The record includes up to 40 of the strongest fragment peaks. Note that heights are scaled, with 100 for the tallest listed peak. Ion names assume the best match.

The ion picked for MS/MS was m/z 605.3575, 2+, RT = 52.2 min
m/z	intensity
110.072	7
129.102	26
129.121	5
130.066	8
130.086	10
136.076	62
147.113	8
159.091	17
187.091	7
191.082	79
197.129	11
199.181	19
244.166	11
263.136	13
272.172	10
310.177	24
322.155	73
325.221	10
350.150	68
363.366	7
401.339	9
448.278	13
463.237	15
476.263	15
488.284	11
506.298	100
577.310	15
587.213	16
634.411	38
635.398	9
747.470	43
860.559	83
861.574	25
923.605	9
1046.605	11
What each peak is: 147.11 -> y1 +K | 310.18 -> y2 +Y | 506.30 -> y4 +PV | 747.47 -> y6 +IK | 860.56 -> y7 +L | 350.15 -> b2 +YW | 463.24 -> b3 +L | 129.10 -> y1-H2O | 130.09 -> y1-NH3 | 488.28 -> y4-H2O | 322.16 -> a2 | 197.13 -> internal PV | 136.08 -> immonium Y | 159.09 -> immonium W
Potential peptides:
* YWLIKPVYK | high, 99%
Modifications: none; Theoretical neutral mass: 1208.6958 Da; Precursor mass error: +3.9 ppm; Share of listed intensity explained: 62%; Backbone bonds with an ion: 5 of 8; Neutral mass: 1208.700 Da; Order not fixed by the main ion series: Y1-W2, I4-K5, P6-V7

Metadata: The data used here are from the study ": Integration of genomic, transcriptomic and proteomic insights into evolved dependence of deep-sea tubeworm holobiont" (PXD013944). Conditions of this sample: organism: Paraescarpia echinospica with endosymbiont; material: trophosome; setting: deep-sea cold seep. Digestion: trypsin. The spectra were recorded on LTQ Orbitrap.